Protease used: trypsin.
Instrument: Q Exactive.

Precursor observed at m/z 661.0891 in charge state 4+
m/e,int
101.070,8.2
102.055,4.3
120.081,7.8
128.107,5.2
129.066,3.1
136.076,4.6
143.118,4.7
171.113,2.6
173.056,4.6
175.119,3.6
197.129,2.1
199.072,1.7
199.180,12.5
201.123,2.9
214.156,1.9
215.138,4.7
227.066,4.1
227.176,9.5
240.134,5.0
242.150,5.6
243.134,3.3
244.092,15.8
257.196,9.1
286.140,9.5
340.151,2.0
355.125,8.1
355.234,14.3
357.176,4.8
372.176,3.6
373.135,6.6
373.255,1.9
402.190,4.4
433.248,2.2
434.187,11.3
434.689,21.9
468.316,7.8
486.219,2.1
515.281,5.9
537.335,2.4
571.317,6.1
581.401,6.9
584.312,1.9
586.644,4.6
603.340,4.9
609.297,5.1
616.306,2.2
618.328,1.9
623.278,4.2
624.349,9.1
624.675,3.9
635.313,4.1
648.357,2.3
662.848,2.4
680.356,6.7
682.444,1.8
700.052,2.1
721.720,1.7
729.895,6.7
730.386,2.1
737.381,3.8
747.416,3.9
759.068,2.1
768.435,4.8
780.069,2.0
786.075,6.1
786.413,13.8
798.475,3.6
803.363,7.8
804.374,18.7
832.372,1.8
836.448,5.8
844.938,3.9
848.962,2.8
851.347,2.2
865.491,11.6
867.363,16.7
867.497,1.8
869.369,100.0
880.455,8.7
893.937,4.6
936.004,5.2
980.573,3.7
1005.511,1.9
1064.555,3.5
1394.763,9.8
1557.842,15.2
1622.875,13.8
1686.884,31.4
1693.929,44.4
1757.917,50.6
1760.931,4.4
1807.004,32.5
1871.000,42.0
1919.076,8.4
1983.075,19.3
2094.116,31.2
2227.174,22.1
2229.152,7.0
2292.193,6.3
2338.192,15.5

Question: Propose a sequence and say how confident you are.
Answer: DGLEDQLLAEVVKVERPDLEAM(ox)R [0.90]

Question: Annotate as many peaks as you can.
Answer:
- 101.070: immonium Q
- 102.055: immonium E
- 173.056: b2
- 175.119: y1
- 286.140: b3
- 355.125: internal-EDQ-H2O
- 357.176: internal-DQL
- 373.135: internal-EDQ
- 486.219: internal-LEDQ
- 571.317: y5-CH4SO
- 584.312: y10-CH4SO++
- 586.644: y15+++
- 616.306: y10++
- 624.349: y16+++
- 635.313: y5
- 648.357: y11-CH4SO++
- 680.356: y11++
- 729.895: y12++
- 786.075: y20+++
- 786.413: y20+++ iso1
- 936.004: y16++
- 1557.842: y13
- 1622.875: y14-CH4SO
- 1686.884: y14
- 1693.929: y15-CH4SO
- 1757.917: y15
- 1807.004: y16-CH4SO
- 1871.000: y16
- 2094.116: y18-H2O
- 2227.174: y19
- 2338.192: y20-H2O
Probably mixed in: ILQLLTDLSIPM(ox)TC(cam)TNK [z=3] - b2 227.176, b3 355.234, b4 468.316, b5 581.401, y5 623.278, y7 867.363